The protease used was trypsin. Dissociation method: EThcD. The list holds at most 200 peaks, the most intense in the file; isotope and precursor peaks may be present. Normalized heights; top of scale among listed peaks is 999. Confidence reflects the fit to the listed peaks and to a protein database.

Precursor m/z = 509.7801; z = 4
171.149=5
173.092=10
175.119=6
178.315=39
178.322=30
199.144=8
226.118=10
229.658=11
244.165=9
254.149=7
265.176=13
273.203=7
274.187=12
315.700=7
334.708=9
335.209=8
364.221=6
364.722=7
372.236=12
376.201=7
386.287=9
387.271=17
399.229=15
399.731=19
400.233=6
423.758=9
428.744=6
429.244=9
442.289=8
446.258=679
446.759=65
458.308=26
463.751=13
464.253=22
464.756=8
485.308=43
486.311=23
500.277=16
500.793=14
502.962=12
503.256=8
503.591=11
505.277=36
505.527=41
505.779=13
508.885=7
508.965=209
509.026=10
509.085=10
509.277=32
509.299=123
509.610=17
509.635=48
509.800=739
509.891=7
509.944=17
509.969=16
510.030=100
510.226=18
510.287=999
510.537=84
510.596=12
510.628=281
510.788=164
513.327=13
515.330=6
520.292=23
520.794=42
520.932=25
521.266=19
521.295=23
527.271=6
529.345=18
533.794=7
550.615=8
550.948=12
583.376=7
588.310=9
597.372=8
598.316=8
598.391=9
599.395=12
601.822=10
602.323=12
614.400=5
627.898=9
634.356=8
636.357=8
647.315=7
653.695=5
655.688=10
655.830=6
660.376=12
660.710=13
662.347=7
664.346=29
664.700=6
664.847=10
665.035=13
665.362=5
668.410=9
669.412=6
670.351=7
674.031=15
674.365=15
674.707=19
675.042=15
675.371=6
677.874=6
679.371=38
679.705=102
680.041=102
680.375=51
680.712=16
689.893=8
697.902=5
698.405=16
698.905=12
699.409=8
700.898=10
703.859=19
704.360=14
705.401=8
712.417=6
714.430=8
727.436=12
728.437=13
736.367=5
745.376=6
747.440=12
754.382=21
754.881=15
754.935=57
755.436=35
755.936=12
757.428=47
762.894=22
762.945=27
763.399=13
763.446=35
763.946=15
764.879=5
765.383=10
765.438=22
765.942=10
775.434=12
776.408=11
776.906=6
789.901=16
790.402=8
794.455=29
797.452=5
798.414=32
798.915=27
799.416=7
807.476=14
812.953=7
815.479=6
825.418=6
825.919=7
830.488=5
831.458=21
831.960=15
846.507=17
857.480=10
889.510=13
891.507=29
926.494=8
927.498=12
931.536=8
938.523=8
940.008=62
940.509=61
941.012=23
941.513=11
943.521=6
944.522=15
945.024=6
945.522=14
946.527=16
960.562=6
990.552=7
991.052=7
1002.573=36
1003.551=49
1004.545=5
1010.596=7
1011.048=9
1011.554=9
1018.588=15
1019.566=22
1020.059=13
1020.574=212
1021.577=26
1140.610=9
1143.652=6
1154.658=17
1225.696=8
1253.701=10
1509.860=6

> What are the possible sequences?
  MNIKPIHSQEDLTAALVR (99%)

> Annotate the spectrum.
175.119 (y1); 229.658 (y4^2+); 265.176 (y5^2+); 274.187 (y2); 315.700 (y6^2+); 376.201 (c3); 387.271 (y3); 442.289 (z4); 458.308 (y4); 503.256 (b13^3+); 503.591 (b13^3+ isotope); 505.277 (prec-18^4+); 505.527 (prec-17^4+); 505.779 (prec-17^4+ isotope); 513.327 (z5); 529.345 (y5); 533.794 (c9^2+); 550.615 (b15^3+); 550.948 (b15^3+ isotope); 588.310 (b16^3+); 598.316 (c10^2+); 601.822 (y11^2+); 602.323 (y11^2+ isotope); 647.315 (b11^2+); 655.830 (c11^2+); 679.371 (prec^3+); 703.859 (b12^2+); 704.360 (b12^2+ isotope); 714.430 (c6); 745.376 (b13-18^2+); 754.382 (b13^2+); 754.881 (b13^2+ isotope); 762.894 (c13^2+); 763.399 (c13^2+ isotope); 789.901 (b14^2+); 790.402 (b14^2+ isotope); 798.414 (c14^2+); 798.915 (c14^2+ isotope); 799.416 (c14^2+ 2nd isotope); 825.418 (b15^2+); 825.919 (b15^2+ isotope); 831.458 (z15^2+); 831.960 (z15^2+ isotope); 938.523 (c8); 940.008 (c17^2+); 940.509 (c17^2+ isotope); 941.012 (c17^2+ 2nd isotope); 941.513 (c17^2+ 3rd isotope); 944.522 (y17-17^2+); 945.024 (y17-17^2+ isotope); 945.522 (y17-17^2+ 2nd isotope)

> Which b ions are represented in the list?
b11, b12, b13, b14, b15 and b16.